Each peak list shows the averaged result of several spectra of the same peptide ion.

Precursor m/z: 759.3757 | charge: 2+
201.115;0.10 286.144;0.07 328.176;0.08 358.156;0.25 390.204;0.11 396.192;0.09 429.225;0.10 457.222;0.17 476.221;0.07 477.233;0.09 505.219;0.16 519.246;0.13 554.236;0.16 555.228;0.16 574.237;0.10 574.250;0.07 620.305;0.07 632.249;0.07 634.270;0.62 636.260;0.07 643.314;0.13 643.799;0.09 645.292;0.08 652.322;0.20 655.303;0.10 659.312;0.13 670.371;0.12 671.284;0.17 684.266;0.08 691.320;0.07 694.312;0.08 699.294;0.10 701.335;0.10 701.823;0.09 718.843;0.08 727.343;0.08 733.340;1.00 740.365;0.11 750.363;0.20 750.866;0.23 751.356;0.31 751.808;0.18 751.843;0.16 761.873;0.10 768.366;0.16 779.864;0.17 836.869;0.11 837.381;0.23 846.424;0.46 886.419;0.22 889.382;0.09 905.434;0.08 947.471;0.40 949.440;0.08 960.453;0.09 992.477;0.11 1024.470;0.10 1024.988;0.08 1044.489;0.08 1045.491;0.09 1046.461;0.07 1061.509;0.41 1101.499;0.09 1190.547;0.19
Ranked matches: {"VDLENTLVDESQR": 0.99}
PTMs: none | Matched intensity: 56% | Cleavages seen: 9 of 12 | Order taken from the database: V1-D2, S11-R13
Peak identities: y6 = 733.340; y5 = 634.270; y7 = 846.424; y9 = 1061.509; y8 = 947.471; prec-NH3^2 iso1 = 751.356; int(DLE) = 358.156; prec-NH3^2 = 750.866; prec-H2O^2 = 750.363; y11^2 = 652.322; y10 = 1190.547; b4 = 457.222; b5-NH3 = 554.236; b7-NH3 = 768.366; y11-H2O^2 = 643.314; y4 = 519.246; y3 = 390.204; a4 = 429.225; y9-NH3 iso1 = 1045.491; y11-NH3^2 = 643.799; b3 = 328.176; y9-NH3 = 1044.489; y2-NH3 = 286.144

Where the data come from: Sampled organism(s): Zea mays. Dissociation method: CID.